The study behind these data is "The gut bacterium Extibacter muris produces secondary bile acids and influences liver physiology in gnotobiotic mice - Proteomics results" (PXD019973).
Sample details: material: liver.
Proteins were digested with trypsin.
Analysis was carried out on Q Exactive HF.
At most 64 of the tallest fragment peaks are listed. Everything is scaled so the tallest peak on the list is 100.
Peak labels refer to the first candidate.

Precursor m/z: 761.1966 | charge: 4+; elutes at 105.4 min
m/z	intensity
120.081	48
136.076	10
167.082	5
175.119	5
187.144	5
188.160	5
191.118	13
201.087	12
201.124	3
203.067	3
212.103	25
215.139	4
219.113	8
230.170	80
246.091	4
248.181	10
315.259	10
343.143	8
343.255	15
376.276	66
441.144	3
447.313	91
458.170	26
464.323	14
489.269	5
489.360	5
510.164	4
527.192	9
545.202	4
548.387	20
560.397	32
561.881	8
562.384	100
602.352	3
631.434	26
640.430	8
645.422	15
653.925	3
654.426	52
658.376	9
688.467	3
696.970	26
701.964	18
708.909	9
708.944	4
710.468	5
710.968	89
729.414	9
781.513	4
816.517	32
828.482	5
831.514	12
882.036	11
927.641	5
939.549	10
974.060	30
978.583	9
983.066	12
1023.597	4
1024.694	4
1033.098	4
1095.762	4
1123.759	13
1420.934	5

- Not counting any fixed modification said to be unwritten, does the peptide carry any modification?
  Yes. What should be reported: a TMT 6/10/11-plex tag on the N-terminus, a TMT 6/10/11-plex tag on K4 and a TMT 6/10/11-plex tag on K22.

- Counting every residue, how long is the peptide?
  22 residues in total.

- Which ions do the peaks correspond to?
  376.276 is y1 +K(+229.16), 447.313 is y2 +A, 560.397 is y3 +I, 631.434 is y4 +A, 831.514 is y6 +AE, 978.583 is y7 +F, 343.255 is b1 +(+229.16)-I, 927.641 is b4 +LNK(+229.16), 464.323 is b4^2, 1024.694 is b5 +P, 1123.759 is b6 +V, 562.384 is b6^2, 654.426 is b8^2 +PS, 1420.934 is b9 +L, 710.968 is b9^2, 816.517 is b11^2 +PN, 882.036 is b12^2 +M, 939.549 is b13^2 +D, 983.066 is b14^2 +S, 645.422 is b8-H2O^2, 701.964 is b9-H2O^2, 974.060 is b14-H2O^2, 1023.597 is b15-H2O^2, 315.259 is a1, 1095.762 is a6, 191.118 is int(FA-CO), 201.087 is int(AE), 201.124 is int(SL), 203.067 is int(DS), 212.103 is int(PN), 219.113 is int(FA), 246.091 is int(NM), 343.143 is int(PNM), 458.170 is int(PNMD), 545.202 is int(PNMDS), 120.081 is immonium F, 230.170 is intact tag

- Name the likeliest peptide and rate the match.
  (+229.16)-ILNK(+229.16)PVPSLPNMDSVFAEAIAK(+229.16) (prob. 99%)